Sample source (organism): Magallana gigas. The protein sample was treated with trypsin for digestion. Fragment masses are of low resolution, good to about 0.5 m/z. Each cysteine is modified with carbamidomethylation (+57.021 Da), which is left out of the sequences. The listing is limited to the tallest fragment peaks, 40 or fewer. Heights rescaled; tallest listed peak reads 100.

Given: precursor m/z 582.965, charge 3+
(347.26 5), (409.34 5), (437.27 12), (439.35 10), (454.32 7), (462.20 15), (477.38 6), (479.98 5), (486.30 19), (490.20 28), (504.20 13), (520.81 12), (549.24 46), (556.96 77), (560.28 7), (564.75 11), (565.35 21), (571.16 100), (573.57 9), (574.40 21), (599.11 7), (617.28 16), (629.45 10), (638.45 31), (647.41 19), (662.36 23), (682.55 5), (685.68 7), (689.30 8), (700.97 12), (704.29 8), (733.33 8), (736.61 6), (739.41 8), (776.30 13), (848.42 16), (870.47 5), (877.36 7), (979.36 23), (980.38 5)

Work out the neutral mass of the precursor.
1745.873 Da, calculated as (m/z − 1.00728) × 3.

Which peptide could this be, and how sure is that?
* QVLIPMGMTSENVAEK [confident]

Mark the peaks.
638.45,y12-H2O^2+
647.41,y12^2+
486.30,b9^2+
776.30,y7
700.97,b13^2+
437.27,b4-NH3
520.81,b10-H2O^2+
439.35,y8^2+
689.30,y6
704.29,y13^2+
739.41,b7
599.11,y11^2+
560.28,y5
454.32,b4
877.36,y8
477.38,b9-H2O^2+
736.61,b14^2+
347.26,y3
870.47,b8
682.55,b6

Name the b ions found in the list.
b4, b6, b7, b8, b9, b13 and b14.